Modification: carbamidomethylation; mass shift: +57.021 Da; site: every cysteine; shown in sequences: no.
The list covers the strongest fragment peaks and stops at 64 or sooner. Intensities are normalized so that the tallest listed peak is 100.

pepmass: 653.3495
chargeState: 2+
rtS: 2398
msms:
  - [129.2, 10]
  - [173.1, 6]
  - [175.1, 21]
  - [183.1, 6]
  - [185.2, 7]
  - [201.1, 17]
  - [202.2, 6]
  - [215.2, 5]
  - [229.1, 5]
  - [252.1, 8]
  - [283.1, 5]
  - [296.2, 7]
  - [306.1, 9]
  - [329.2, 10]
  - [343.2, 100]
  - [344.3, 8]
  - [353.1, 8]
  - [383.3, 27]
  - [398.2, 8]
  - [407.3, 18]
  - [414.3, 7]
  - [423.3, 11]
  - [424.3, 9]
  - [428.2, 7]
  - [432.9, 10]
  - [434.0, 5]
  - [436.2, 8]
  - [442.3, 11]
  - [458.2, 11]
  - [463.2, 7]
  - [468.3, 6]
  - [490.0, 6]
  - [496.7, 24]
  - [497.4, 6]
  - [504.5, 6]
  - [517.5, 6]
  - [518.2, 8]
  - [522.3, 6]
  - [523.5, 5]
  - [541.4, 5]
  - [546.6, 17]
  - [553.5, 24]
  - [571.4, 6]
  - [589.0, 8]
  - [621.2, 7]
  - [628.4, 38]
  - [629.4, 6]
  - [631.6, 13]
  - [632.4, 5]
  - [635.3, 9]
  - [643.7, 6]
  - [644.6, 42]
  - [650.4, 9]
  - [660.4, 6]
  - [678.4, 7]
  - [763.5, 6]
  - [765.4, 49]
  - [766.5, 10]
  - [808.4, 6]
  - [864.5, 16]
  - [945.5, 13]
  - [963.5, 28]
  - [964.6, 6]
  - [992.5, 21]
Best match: EAIGAVHGLDPAR
Match confidence: 0.99
Precursor mass error: +0.6 ppm | Intensity explained: 69% | Bond coverage: 11 of 12 | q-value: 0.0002
Peaks accounted for: 175.1 -> y1, 343.2 -> y3, 458.2 -> y4, 571.4 -> y5, 628.4 -> y6, 765.4 -> y7, 383.3 -> y7(2+), 864.5 -> y8, 432.9 -> y8(2+), 468.3 -> y9(2+), 992.5 -> y10, 496.7 -> y10(2+), 553.5 -> y11(2+), 589.0 -> y12(2+), 201.1 -> b2, 442.3 -> b5, 541.4 -> b6, 678.4 -> b7, 963.5 -> b10, 229.1 -> y2-NH3, 183.1 -> b2-H2O, 296.2 -> b3-H2O, 353.1 -> b4-H2O, 660.4 -> b7-H2O, 945.5 -> b10-H2O, 173.1 -> a2, 414.3 -> a5, 650.4 -> a7, 644.6 -> precursor-H2O(2+), 629.4 -> y6 isotope, 766.5 -> y7 isotope, 964.6 -> b10 isotope

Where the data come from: The study covers Rhizobium sp. Leaf68 and Sphingomonas sp. Leaf257. Protease for the digest: trypsin. Instrument: Orbitrap Fusion; fragmentation: HCD. Fragments were measured at unit resolution, so match them within 0.5 m/z.